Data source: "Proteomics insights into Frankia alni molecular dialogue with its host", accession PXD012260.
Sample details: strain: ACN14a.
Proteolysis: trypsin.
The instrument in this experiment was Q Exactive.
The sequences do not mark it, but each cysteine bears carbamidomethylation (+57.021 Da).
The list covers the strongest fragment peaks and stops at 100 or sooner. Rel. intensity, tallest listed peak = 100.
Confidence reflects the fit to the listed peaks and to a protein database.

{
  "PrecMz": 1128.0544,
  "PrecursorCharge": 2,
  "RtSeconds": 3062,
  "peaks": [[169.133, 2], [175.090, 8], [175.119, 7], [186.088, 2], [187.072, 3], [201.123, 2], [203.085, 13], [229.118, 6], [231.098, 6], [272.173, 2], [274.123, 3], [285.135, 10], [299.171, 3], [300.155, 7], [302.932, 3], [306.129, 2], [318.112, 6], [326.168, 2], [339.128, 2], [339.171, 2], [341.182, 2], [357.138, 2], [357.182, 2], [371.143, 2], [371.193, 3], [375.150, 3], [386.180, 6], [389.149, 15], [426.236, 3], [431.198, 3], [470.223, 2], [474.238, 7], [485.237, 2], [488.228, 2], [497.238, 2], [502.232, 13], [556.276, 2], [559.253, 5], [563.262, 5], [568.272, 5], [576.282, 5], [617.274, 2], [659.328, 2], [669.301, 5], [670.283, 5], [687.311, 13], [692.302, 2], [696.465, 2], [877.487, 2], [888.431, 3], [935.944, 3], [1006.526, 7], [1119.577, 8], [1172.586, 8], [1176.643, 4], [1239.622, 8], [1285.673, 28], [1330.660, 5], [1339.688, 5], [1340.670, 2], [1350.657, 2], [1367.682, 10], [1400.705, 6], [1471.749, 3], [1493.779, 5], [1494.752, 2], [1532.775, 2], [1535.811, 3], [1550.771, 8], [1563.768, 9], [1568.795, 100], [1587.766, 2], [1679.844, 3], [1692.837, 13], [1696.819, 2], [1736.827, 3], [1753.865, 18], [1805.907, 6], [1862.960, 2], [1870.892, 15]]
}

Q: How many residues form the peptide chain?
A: 22 residues in total.

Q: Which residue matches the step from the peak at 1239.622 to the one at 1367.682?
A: The observed gap, 128.060, agrees with the residue mass of glutamine (Q), 128.059.

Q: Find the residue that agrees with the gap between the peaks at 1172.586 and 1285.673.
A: gap=113.087; residue=leucine or isoleucine (L/I); residue mass=113.084

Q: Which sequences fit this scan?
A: AMADLGQPADLRQPVELGSTEG
Probability correct: 99%

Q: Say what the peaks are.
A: 175.090: a2, 186.088: internal-GQ, 187.072: y2-H2O, 201.123: internal-DL-CO, 203.085: b2, 229.118: internal-DL, 231.098: internal-TE, 274.123: b3, 299.171: internal-LGQ, 300.155: internal-ADL, 306.129: y3, 318.112: internal-MAD, 326.168: internal-PVE, 371.143: b4-H2O, 375.150: y4-H2O, 389.149: b4, 431.198: internal-MADL, 474.238: a5, 502.232: b5, 559.253: b6, 563.262: y6, 669.301: b7-H2O, 670.283: b7-NH3, 687.311: b7, 692.302: y7, 888.431: y9, 1172.586: y11, 1239.622: b12, 1285.673: y12, 1350.657: b13-NH3, 1367.682: b13, 1400.705: y13, 1471.749: y14, 1550.771: y15-H2O, 1563.768: b15, 1568.795: y15, 1679.844: y16-NH3, 1692.837: b16, 1696.819: y16, 1736.827: y17-NH3, 1753.865: y17, 1805.907: b17, 1862.960: b18

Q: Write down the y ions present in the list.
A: y3, y6, y7, y9, y11, y12, y13, y14, y15, y16 and y17.

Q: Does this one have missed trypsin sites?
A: Missed cleavages: 1; C-terminal to R12.

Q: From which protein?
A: Conserved hypothetical alanine-rich protein (FRAAL0034, Q0RUM2), residues 305 to 326.

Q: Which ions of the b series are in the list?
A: b2, b3, b4, b5, b6, b7, b12, b13, b15, b16, b17 and b18.